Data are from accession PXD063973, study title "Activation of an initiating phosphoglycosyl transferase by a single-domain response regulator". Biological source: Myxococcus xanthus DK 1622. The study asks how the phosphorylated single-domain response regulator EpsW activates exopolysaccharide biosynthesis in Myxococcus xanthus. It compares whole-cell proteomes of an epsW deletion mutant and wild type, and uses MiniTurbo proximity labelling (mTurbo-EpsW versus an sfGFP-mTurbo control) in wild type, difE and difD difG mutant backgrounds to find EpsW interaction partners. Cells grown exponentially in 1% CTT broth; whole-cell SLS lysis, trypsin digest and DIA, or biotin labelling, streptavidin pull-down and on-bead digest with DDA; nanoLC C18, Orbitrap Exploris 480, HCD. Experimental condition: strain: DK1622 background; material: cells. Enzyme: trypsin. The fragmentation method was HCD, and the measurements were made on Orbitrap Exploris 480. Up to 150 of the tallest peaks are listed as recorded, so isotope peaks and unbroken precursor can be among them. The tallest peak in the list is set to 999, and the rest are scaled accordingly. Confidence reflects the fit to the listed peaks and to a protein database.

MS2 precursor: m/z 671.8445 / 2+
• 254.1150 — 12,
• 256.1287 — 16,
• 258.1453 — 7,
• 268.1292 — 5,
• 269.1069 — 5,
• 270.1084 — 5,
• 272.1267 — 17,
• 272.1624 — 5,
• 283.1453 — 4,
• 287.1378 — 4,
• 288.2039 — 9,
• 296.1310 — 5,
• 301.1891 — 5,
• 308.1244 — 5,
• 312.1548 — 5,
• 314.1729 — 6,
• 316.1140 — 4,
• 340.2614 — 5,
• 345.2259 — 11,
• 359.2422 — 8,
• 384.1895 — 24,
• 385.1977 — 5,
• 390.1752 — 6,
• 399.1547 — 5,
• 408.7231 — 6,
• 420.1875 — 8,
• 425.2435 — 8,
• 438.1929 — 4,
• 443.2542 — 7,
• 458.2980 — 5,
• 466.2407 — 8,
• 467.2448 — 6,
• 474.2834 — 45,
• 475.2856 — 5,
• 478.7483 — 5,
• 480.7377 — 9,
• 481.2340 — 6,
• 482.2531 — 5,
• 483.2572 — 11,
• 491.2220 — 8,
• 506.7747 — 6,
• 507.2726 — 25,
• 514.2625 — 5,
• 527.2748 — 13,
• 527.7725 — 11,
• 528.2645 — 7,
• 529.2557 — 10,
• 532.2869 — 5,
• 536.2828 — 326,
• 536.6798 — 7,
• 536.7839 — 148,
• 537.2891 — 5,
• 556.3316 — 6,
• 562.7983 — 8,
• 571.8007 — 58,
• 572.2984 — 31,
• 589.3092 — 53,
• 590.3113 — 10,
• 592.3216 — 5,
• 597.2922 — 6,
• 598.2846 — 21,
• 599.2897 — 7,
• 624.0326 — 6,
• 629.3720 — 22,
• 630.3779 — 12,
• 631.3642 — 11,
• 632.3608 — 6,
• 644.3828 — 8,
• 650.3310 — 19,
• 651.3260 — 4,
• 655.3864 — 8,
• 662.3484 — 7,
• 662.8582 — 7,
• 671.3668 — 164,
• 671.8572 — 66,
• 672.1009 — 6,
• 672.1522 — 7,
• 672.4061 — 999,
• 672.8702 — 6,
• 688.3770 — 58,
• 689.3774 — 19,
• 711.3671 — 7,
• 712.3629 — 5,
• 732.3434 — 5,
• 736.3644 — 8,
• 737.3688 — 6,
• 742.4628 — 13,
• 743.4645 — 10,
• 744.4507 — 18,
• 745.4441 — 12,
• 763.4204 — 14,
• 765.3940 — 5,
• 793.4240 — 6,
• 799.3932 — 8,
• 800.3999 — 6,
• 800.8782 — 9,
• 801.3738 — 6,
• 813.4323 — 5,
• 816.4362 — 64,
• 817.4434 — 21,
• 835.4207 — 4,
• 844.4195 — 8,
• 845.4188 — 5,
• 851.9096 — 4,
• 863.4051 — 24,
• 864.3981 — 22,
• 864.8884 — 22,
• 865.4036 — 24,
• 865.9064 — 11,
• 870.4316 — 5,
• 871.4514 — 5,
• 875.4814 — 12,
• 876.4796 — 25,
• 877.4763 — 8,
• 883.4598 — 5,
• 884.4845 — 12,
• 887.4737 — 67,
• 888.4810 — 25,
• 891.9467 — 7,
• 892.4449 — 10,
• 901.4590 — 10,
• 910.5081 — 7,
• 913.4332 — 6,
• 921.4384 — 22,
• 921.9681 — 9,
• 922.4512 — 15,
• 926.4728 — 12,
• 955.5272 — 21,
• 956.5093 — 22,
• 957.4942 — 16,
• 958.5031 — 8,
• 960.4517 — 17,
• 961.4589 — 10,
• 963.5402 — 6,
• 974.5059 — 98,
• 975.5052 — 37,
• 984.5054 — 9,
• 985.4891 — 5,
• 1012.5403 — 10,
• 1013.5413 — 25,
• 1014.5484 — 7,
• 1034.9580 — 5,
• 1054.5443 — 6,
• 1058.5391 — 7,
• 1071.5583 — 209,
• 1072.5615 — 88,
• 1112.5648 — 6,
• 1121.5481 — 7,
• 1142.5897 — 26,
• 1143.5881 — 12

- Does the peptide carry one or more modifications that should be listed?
  No reportable modification.

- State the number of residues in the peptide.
  Residues: 12.

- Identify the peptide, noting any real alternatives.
  1) EAAPSAQVDWLR 90%

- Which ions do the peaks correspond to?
  536.2828  y9^2
1071.5583  y9
536.7839  y9^2 13C
974.5059  y8
1072.5615  y9 13C
887.4737  y7
816.4362  y6
688.3770  y5
571.8007  y10^2
589.3092  y4
474.2834  y3
975.5052  y8 13C
572.2984  y10^2 13C
1142.5897  y10
888.4810  y7 13C
384.1895  int(PSAQ)
817.4434  y6 13C
598.2846  int(PSAQVD)
689.3774  y5 13C
272.1267  b3
256.1287  int(APS)
527.2748  y9-18^2
1143.5881  y10 13C
254.1150  b3-18
527.7725  y9-18^2 13C
483.2572  int(PSAQV)
590.3113  y4 13C
288.2039  y2
736.3644  b8-18
562.7983  y10-18^2
599.2897  int(PSAQVD) 13C
737.3688  b8-18 13C
408.7231  y6^2
537.2891  y9^2 13C2
475.2856  y3 13C
478.7483  y8-18^2
514.2625  int(VDWL)

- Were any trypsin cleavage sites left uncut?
  No missed cleavages.